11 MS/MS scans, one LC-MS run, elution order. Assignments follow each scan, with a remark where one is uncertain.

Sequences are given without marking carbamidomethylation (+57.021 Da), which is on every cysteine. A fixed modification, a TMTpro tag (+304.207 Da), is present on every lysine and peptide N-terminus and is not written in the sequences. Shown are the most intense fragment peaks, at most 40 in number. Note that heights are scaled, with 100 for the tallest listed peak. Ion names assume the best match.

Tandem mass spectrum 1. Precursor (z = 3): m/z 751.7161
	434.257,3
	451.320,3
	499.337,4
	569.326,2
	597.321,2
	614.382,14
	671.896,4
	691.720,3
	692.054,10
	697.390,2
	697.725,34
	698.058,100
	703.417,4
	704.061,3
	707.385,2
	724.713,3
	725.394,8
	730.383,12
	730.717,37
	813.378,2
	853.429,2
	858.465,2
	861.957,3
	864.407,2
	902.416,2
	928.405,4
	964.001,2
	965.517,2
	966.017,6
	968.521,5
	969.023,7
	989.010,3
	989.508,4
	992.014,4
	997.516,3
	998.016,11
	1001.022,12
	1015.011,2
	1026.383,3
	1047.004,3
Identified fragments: {"451.320": "y1", "499.337": "y3^2", "614.382": "y5^2", "671.896": "y6^2", "434.257": "b1", "597.321": "b2", "1026.383": "b5", "813.378": "b4-H3PO4", "928.405": "b5-H3PO4", "569.326": "a2", "730.383": "p-CH4SO^3"}
Suggested sequence: EYM(ox)S(ph)DTENKK
Match confidence: 0.90
Error: +2.1 ppm | Taxon: Plasmodium falciparum

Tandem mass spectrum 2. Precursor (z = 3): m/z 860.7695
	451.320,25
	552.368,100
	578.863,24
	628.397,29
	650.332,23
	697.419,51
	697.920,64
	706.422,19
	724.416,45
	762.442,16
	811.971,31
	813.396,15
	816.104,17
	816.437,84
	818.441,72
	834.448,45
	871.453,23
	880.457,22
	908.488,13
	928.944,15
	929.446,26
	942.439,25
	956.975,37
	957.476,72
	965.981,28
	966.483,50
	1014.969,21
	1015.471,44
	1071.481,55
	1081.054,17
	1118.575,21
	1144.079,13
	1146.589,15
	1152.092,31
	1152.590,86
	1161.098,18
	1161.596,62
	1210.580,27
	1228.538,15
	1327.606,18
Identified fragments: {"451.320": "y1", "552.368": "y2", "724.416": "y4", "578.863": "y5^2", "628.397": "y6^2", "965.981": "y11^2", "650.332": "b3", "813.396": "b4", "942.439": "b5", "1071.481": "b6", "928.944": "b10^2", "1014.969": "b12^2", "706.422": "y8-H3PO4^2", "956.975": "y11-H2O^2", "957.476": "y11-NH3^2", "929.446": "b10^2 13C", "966.483": "y11^2 13C", "1015.471": "b12^2 13C"}
Suggested sequence: SEEYEESS(ph)VKGDTK
Match confidence: 0.75
Alternative assignments: SEEYEES(ph)SVKGDTK, probability 0.25
Taxon: Plasmodium falciparum

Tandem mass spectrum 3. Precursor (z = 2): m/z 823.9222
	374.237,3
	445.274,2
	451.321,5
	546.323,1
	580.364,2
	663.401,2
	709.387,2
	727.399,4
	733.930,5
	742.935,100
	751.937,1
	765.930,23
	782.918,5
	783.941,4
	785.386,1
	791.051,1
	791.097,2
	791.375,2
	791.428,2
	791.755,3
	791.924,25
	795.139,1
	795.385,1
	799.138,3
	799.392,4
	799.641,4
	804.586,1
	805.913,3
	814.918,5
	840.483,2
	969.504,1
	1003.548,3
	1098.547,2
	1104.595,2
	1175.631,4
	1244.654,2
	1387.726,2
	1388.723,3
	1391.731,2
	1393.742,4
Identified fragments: {"451.321": "y1", "580.364": "y2", "727.399": "y3", "840.483": "y4", "1003.548": "y5", "1104.595": "y6", "1175.631": "y7", "663.401": "y3-CH4SO", "445.274": "b2-H3PO4", "546.323": "b3-H3PO4", "709.387": "b4-H3PO4", "969.504": "b6-H3PO4", "1098.547": "b7-H3PO4", "791.924": "p-CH4SO^2", "814.918": "p-H2O^2"}
Suggested sequence: S(ph)ATYIM(ox)EK
Match confidence: 0.90
Error: +0.9 ppm | Taxon: Plasmodium falciparum

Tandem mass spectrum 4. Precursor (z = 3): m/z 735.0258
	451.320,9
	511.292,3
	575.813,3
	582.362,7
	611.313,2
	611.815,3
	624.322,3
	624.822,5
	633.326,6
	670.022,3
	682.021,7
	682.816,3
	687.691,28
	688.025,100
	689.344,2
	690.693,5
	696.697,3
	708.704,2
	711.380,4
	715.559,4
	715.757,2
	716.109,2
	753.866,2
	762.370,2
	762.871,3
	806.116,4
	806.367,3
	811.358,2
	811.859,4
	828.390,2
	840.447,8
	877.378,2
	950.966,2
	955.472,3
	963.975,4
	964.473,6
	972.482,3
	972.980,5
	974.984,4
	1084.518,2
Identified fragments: {"451.320": "y1", "582.362": "y2", "840.447": "y4", "955.472": "y5", "1084.518": "y6", "811.358": "b10^2", "511.292": "b6-H3PO4^2", "575.813": "b7-H3PO4^2", "633.326": "b8-H3PO4^2", "762.370": "b10-H3PO4^2", "762.871": "b10-H3PO4^2 13C", "811.859": "b10^2 13C"}
Suggested sequence: YRNITS(ph)EDEEMK
Match confidence: 0.70
Alternative assignments: YRNIT(ph)SEDEEMK, probability 0.20
Taxon: Plasmodium falciparum

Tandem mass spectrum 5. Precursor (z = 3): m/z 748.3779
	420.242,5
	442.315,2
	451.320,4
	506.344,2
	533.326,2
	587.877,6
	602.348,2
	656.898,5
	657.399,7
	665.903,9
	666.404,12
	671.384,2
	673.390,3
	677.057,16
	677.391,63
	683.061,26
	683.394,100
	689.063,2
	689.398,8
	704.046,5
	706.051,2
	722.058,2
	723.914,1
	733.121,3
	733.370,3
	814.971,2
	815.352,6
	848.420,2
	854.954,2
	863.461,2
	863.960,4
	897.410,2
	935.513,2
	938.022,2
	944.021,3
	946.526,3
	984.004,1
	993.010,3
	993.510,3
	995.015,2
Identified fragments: {"451.320": "y1", "442.315": "y2^2", "506.344": "y3^2", "587.877": "y4^2", "420.242": "b1", "533.326": "b2", "815.352": "b4", "665.903": "y6-H3PO4^2", "863.461": "y9-H3PO4^2", "602.348": "b3-H3PO4", "666.404": "y6-H3PO4^2 13C", "863.960": "y9-H3PO4^2 13C"}
Suggested sequence: DLS(ph)DSS(ph)YQKK
Match confidence: 0.70
Alternative assignments: DLS(ph)DS(ph)SYQKK, probability 0.20
Taxon: Plasmodium falciparum

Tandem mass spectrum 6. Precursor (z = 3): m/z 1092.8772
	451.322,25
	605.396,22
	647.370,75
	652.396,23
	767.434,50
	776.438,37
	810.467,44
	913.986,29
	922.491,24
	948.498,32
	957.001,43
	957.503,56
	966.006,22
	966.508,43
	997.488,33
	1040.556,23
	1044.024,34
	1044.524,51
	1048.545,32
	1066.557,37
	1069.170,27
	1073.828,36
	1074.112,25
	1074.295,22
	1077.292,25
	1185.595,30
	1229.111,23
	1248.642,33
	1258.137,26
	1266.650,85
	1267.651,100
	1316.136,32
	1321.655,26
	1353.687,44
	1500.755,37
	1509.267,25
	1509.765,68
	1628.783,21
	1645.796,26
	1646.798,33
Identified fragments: {"451.322": "y1", "652.396": "y3", "810.467": "y5", "1040.556": "y7", "1266.650": "y9", "1353.687": "y10", "1645.796": "y12", "647.370": "b3", "922.491": "y6-NH3", "1248.642": "y9-H2O", "767.434": "b9-H3PO4^2", "957.001": "b12-H3PO4^2", "957.503": "b12-H3PO4^2 13C", "1267.651": "y9 13C", "1646.798": "y12 13C"}
Suggested sequence: NIDVNGS(ph)KDEYSPETESANSK
Match confidence: 0.55
Alternative assignments: NIDVNGSKDEYS(ph)PETESANSK, probability 0.35
Taxon: Plasmodium falciparum

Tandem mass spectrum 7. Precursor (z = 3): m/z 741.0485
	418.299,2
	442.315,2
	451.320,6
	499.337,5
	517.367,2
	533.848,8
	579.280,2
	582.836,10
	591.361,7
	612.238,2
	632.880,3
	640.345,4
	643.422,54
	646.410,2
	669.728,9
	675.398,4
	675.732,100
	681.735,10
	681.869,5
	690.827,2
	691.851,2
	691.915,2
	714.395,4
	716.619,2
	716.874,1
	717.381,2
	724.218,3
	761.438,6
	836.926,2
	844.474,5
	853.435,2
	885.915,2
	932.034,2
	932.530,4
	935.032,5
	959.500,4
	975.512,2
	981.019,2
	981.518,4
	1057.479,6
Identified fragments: {"451.320": "y1", "442.315": "y2^2", "499.337": "y3^2", "582.836": "y4^2", "640.345": "y5^2", "418.299": "b1", "517.367": "b2", "646.410": "b3", "761.438": "b4", "1057.479": "b6", "885.915": "b9^2", "533.848": "y4-H3PO4^2", "591.361": "y5-H3PO4^2", "681.869": "y6-H3PO4^2", "853.435": "y9-H3PO4^2", "844.474": "b5-H3PO4", "959.500": "b6-H3PO4", "836.926": "b9-H3PO4^2"}
Suggested sequence: LVEDT(ph)DS(ph)NKK
Match confidence: 0.99
Error: -1.1 ppm | Taxon: Plasmodium falciparum

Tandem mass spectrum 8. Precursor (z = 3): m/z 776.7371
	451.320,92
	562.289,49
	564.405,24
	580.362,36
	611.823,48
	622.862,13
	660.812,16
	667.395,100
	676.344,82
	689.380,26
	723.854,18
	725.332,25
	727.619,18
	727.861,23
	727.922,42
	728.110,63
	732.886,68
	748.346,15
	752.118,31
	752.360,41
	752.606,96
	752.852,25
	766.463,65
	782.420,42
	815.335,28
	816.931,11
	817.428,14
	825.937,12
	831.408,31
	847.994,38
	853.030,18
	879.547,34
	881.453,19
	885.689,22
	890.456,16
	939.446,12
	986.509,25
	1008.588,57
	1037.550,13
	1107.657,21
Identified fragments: {"451.320": "y1", "580.362": "y2", "667.395": "y3", "766.463": "y4", "879.547": "y5", "1008.588": "y6", "1107.657": "y7", "622.862": "y8^2", "660.812": "b9^2", "725.332": "b10^2", "831.408": "b12^2", "939.446": "b14^2", "689.380": "b4-H3PO4", "986.509": "b7-H3PO4", "562.289": "b8-H3PO4^2", "611.823": "b9-H3PO4^2", "676.344": "b10-H3PO4^2", "732.886": "b11-H3PO4^2", "782.420": "b12-H3PO4^2", "825.937": "b13-H3PO4^2", "890.456": "b14-H3PO4^2"}
Suggested sequence: SVS(ph)EPAEHVEIVSEK
Match confidence: 0.65
Alternative assignments: S(ph)VSEPAEHVEIVSEK, probability 0.30
Taxon: Plasmodium falciparum

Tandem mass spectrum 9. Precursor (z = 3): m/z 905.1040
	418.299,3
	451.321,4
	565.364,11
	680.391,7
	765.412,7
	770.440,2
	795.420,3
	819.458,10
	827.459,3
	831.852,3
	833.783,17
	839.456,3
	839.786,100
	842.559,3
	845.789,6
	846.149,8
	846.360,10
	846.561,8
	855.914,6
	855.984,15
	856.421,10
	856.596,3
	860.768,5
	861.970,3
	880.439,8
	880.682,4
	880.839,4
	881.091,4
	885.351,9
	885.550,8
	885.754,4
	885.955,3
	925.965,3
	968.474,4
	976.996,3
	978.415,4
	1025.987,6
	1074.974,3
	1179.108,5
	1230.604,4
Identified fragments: {"451.321": "y1", "565.364": "y2", "680.391": "y3", "795.420": "y4", "925.965": "y10^2", "418.299": "b1", "978.415": "b5", "1074.974": "b12^2", "819.458": "y9-H3PO4^2", "765.412": "b4-H3PO4", "880.439": "b5-H3PO4", "770.440": "b8-H3PO4^2", "827.459": "b9-H3PO4^2", "968.474": "b11-H3PO4^2", "1025.987": "b12-H3PO4^2"}
Suggested sequence: LYS(ph)DDNKLNS(ph)DDNK
Match confidence: 0.99
Error: +1.3 ppm | Taxon: Plasmodium falciparum

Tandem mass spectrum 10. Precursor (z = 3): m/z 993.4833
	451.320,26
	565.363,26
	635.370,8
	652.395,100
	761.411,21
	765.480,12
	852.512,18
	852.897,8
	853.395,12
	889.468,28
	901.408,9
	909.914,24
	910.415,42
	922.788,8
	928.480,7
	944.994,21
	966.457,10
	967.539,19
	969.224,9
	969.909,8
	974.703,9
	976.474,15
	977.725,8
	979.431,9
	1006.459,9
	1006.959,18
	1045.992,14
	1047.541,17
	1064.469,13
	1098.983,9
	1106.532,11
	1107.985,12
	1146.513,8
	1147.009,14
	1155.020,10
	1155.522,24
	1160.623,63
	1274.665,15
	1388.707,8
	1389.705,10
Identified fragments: {"451.320": "y1", "565.363": "y2", "652.395": "y3", "765.480": "y4", "852.512": "y5", "967.539": "y6", "852.897": "y12^2", "909.914": "y13^2", "966.457": "y14^2", "761.411": "b4", "889.468": "b5", "1047.541": "b7", "1160.623": "b8", "1274.665": "b9", "1388.707": "b10", "635.370": "y3-NH3", "901.408": "y13-NH3^2", "853.395": "y12^2 13C", "910.415": "y13^2 13C", "1389.705": "b10 13C"}
Suggested sequence: NDNIQSAINNS(ph)NDNLDSISNK
Match confidence: 0.99
Error: +0.2 ppm | Taxon: Plasmodium falciparum

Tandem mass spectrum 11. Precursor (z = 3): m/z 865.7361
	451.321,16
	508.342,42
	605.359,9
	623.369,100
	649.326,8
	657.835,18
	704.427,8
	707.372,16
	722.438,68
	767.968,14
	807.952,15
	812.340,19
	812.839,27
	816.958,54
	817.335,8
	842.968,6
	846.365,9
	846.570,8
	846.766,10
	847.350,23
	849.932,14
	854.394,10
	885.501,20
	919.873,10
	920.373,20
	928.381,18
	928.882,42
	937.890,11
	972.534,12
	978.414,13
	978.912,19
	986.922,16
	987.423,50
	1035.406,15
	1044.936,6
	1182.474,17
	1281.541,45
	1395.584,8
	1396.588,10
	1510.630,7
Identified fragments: {"451.321": "y1", "508.342": "y2", "623.369": "y3", "722.438": "y4", "885.501": "y5", "972.534": "y6", "657.835": "y9^2", "707.372": "y10^2", "920.373": "b5", "1035.406": "b6", "1182.474": "b7", "1281.541": "b8", "1395.584": "b9", "605.359": "y3-H2O", "704.427": "y4-H2O", "649.326": "y9-NH3^2", "1396.588": "b9 13C"}
Suggested sequence: SM(ox)S(ph)VDDFVNNNSYVDGK
Match confidence: 0.65
Alternative assignments: S(ph)M(ox)SVDDFVNNNSYVDGK, probability 0.35
Taxon: Plasmodium falciparum

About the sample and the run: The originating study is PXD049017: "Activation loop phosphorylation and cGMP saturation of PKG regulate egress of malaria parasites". The sample was sourced from Plasmodium falciparum 3D7. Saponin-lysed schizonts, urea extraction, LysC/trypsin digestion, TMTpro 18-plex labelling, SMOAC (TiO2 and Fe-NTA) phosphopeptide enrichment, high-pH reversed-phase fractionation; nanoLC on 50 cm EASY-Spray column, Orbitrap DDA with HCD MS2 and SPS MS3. Enzyme: trypsin. Spectra were acquired by CID fragmentation; the instrument was Orbitrap Eclipse.